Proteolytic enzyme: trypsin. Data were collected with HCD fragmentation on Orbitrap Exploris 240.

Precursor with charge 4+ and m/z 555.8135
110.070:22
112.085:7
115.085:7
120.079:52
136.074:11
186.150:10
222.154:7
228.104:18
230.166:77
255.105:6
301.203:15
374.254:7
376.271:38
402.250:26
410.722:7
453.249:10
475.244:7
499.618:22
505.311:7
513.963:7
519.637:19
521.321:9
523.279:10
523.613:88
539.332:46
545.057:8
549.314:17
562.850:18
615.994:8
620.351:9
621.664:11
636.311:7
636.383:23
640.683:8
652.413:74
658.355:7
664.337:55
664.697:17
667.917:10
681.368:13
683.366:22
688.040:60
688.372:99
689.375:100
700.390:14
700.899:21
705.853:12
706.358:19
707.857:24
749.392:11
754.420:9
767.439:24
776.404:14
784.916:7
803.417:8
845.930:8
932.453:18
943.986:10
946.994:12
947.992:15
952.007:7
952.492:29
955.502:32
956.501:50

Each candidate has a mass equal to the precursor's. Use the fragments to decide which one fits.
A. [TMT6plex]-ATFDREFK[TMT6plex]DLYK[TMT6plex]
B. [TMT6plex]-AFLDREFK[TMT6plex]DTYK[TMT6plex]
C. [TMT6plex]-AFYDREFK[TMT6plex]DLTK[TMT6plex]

Best fit: A
Ion types: b and y; matched: 16 for A, 4 for B and 3 for C.

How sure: confident, 99%
Fragment assignments:
112.085 → imm(R-NH3)
120.079 → imm(F)
136.074 → imm(Y)
230.166 → tag ion
301.203 → b1+
374.254 → a2+
376.271 → y1+
402.250 → b2+
410.722 → b5++
475.244 → b6++
519.637 → y8+++
521.321 → a3+
523.613 → b9+++
539.332 → y2+
549.314 → b3+
562.850 → y5++
620.351 → FK[TMT6plex]D internal
636.383 → y6++
640.683 → y11+++
652.413 → y3+
664.337 → b4+
700.899 → y7++
749.392 → EFK[TMT6plex]D internal
767.439 → y4+
776.404 → b9-NH3++
784.916 → b9++
803.417 → b5-NH3+
932.453 → b6-NH3+
952.007 → y11-NH3++